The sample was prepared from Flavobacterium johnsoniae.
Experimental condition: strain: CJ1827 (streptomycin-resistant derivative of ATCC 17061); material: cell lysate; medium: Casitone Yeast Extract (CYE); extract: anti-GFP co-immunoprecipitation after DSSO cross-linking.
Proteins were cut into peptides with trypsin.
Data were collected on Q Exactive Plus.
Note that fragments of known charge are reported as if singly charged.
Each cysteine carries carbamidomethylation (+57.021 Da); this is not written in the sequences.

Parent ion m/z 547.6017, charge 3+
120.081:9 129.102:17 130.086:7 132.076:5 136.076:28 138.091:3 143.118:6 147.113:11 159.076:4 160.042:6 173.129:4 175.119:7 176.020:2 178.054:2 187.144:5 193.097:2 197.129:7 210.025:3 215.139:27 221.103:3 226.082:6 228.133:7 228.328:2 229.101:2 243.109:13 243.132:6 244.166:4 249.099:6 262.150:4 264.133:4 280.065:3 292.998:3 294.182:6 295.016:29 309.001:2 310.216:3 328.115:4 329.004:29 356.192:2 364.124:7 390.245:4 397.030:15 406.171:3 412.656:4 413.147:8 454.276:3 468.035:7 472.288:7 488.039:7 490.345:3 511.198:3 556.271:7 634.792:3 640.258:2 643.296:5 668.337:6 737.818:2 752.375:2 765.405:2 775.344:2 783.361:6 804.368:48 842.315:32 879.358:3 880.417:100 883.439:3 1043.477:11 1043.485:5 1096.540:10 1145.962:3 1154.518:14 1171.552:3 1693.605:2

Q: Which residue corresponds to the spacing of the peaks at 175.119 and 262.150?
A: Spacing 87.031 -> serine (S), residue mass 87.032.

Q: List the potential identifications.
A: ELINQYPDDYKSR
Confidence: 99%

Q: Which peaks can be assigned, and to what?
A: Imm-Y at 136.076; y1+ at 175.119; a2+ at 215.139; b2+ at 243.132; y2+ at 262.150; int. PDD at 328.115; int. INQ at 356.192; y3+ at 390.245; int. NQY at 406.171; y10++ at 643.296; y5+ at 668.337; y6+ at 783.361; y7+ at 880.417; y8+ at 1043.477; y9-NH3+ at 1154.518; y9+ at 1171.552

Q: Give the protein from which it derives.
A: GldN (gldN, Q5EGM2), residues 142 to 154 (shared; other genes: 1).

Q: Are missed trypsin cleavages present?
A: The peptide has 1, after K11.